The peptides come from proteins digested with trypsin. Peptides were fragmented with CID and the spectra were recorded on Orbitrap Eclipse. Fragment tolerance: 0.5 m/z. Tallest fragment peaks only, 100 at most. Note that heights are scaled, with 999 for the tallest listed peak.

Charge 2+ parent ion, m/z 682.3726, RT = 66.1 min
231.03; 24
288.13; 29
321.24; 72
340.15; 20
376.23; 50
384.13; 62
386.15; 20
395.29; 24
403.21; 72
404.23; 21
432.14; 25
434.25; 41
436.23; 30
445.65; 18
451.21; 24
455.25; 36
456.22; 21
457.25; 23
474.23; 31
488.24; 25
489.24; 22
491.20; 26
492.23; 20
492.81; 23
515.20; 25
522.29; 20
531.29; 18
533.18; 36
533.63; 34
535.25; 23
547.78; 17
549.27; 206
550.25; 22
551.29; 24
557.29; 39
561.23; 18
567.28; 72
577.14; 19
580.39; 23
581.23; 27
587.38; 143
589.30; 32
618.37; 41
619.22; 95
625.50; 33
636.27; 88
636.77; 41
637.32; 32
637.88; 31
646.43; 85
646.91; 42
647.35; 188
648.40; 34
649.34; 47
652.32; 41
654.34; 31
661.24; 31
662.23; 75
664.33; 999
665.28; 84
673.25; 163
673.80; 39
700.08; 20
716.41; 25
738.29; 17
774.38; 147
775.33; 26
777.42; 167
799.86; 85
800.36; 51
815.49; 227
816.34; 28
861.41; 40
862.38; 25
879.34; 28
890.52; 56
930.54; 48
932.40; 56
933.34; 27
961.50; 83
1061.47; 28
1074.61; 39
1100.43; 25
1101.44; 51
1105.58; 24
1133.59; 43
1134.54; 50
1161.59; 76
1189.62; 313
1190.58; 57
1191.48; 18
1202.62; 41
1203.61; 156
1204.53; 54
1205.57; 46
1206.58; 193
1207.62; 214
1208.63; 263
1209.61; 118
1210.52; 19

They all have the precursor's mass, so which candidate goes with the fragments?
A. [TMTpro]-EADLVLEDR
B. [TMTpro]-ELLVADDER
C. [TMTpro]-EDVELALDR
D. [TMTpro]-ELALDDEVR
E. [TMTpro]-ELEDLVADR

The answer is C.

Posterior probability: 0.99
Identified fragments: y3-17 = 386.15, y3 = 403.21, y3 M+1 = 404.23, b1 = 434.25, y4 = 474.23, b2-18 = 531.29, b2 = 549.27, b2 M+1 = 550.25, y5 = 587.38, p-18^2+ = 673.25, y6 = 716.41, b4 = 777.42, y7 = 815.49, y7 M+1 = 816.34, b5 = 890.52, y8 = 930.54, b6 = 961.50, b7 = 1074.61, a8 = 1161.59, b8 = 1189.62, b8 M+1 = 1190.58